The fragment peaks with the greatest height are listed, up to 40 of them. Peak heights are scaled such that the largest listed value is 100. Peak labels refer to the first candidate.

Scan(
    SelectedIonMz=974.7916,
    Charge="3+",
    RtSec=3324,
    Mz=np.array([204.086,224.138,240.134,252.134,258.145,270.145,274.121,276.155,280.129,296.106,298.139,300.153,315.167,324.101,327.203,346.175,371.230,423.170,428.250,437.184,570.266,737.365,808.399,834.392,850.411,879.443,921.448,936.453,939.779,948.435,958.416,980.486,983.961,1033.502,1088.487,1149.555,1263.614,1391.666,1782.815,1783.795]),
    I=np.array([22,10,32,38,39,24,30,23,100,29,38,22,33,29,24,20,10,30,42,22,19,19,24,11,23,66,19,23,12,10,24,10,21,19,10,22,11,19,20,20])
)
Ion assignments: 258.15 (y2-H2O), 276.16 (y2), 298.14 (b2-NH3), 300.15 (ALD internal), 315.17 (b2), 371.23 (y3-H2O), 423.17 (C[+57.0215]YV internal), 428.25 (b3), 437.18 (LC[+57.0215]Y internal), 570.27 (b4-H2O), 737.37 (y7), 808.40 (y8), 850.41 (b6), 921.45 (b7), 1149.56 (b9)
Peptide: [+57.0215]-EKLC[+57.0215]YVALDFEQEMAMVASSSSLEK (prob. 0.35)

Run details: The material is from Homo sapiens. Experimental condition: strain: HBLAK; material: cultured cells; genotype: empty vector control; health: benign urothelial; medium: CnT-Prime epithelial culture medium. Digestion enzyme: trypsin. The instrument in this experiment was Q Exactive; ions were fragmented by HCD.